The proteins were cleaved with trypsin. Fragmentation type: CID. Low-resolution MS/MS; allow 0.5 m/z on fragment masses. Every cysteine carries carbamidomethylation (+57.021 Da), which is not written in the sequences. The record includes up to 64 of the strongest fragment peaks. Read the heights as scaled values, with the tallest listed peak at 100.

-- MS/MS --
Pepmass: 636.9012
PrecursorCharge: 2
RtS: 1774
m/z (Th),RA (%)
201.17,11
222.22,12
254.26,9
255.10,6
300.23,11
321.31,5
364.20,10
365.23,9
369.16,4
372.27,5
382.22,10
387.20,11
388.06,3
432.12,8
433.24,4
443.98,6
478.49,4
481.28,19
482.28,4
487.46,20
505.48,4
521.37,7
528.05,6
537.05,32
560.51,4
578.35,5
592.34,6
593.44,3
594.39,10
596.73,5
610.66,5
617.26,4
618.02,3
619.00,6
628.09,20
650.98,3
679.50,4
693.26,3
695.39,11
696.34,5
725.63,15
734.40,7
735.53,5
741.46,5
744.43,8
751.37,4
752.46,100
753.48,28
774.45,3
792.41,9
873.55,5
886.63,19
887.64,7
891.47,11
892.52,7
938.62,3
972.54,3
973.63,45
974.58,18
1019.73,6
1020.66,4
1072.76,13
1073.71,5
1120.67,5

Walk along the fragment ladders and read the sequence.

For the precursor at m/z 636.9012 in charge state 2+, the neutral mass is 1271.788 Da.

In the y series, reading runs from the C-terminus and begins at water plus a proton (19.018):
y(n) 254.26: +235.24 = a gap, left open
y(n) 382.22: +127.96 = K/Q
y(n) 481.28: +99.06 = V
y(n) 594.39: +113.11 = L/I
y(n) 695.39: +101.00 = T
y(n) 752.46: +57.07 = G
y(n) 886.63: +134.17 = a gap, left open
y(n) 973.63: +87.00 = S
y(n) 1072.76: +99.13 = V
How far from the last y ion to MH+? 200.04 = a mass that would fit A + E, or L/I + S, or T + V

The b ions, taken from the N-terminus, build up from a proton (1.007):
b2 201.17: +200.16 = a mass that would fit A + E, or L/I + S, or T + V
b3 300.23: +99.06 = V
b4 387.20: +86.97 = S
b(n) 521.37: +134.17 = a gap, left open
b(n) 578.35: +56.98 = G
b(n) 679.50: +101.15 = T
b(n) 792.41: +112.91 = L/I
b(n) 891.47: +99.06 = V
b(n) 1019.73: +128.26 = K/Q
b(n) 1120.67: +100.94 = T
Subtracting water and the last b ion from MH+: 134.11 = a gap, left open

Result: (200.16 Da)VS(134.17 Da)GTLV(K/Q)T(134.11 Da), incomplete where a mass is shown. Mass does not tell L from I, so L stands for either.

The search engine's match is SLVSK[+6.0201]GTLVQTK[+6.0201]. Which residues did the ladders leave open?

The gap of 200.16 is SL, calculated 200.116.
The gap of 134.17 is K[+6.0201], calculated 134.115.
The gap of 134.11 is K[+6.0201], calculated 134.115.
Total: 1271.785 Da calculated, 1271.788 Da from the precursor.

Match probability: 0.99
Peak identities: 752.46 [y7]; 973.63 [y9]; 537.05 [y10++]; 753.48 [y7 isotope]; 487.46 [y9++]; 628.09 [precursor-H2O++]; 481.28 [y4]; 886.63 [y8]; 974.58 [y9 isotope]; 1072.76 [y10]; 891.47 [b9]; 387.20 [b4]; 300.23 [b3]; 695.39 [y6]; 201.17 [b2]; 364.20 [y3-H2O]; 382.22 [y3]; 594.39 [y5]; 254.26 [y2]; 792.41 [b8]; 521.37 [b5]; 887.64 [y8 isotope]; 734.40 [y7-H2O]; 892.52 [b9 isotope]; 443.98 [y8++]; 1019.73 [b10]; 1120.67 [b11]; 578.35 [b6]; 696.34 [y6 isotope]; 1073.71 [y10 isotope]; 873.55 [b9-H2O]; 1020.66 [b10 isotope]; 369.16 [b4-H2O]; 679.50 [b7]; 482.28 [y4 isotope]; 774.45 [b8-H2O]; 388.06 [b4 isotope]